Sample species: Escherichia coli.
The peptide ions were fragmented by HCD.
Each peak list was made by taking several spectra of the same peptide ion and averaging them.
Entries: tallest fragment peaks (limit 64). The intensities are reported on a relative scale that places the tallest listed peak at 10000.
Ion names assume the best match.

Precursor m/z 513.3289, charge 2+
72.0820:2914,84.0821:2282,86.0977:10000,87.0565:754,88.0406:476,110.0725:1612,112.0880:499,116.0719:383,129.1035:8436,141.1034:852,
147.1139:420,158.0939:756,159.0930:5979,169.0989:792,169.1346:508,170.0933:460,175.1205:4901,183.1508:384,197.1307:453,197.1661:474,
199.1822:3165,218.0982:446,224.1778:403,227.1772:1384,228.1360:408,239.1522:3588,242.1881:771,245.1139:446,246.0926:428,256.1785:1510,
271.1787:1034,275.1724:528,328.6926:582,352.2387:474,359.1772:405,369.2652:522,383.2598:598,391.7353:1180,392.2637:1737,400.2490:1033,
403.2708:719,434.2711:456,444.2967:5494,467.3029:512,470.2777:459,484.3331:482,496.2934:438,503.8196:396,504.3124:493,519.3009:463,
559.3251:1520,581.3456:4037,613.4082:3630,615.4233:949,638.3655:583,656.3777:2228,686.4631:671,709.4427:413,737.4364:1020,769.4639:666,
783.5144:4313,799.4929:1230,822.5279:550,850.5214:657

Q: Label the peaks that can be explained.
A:
147.11: y1 +K
275.17: y2 +Q
403.27: y3 +K
613.41: y5 +PI
799.49: y6 +W
400.25: y6^2
227.18: b2 +LL
129.10: y1-18
391.74: y6-17^2
199.18: a2
467.30: internal PIKQ
84.08: imm K-17
86.10: imm L/I
159.09: imm W

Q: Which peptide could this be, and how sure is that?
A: LLWPIKQK
Match confidence: very strong, 99%

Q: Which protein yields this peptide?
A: Catalase-peroxidase (katG, P13029), residues 145 to 152.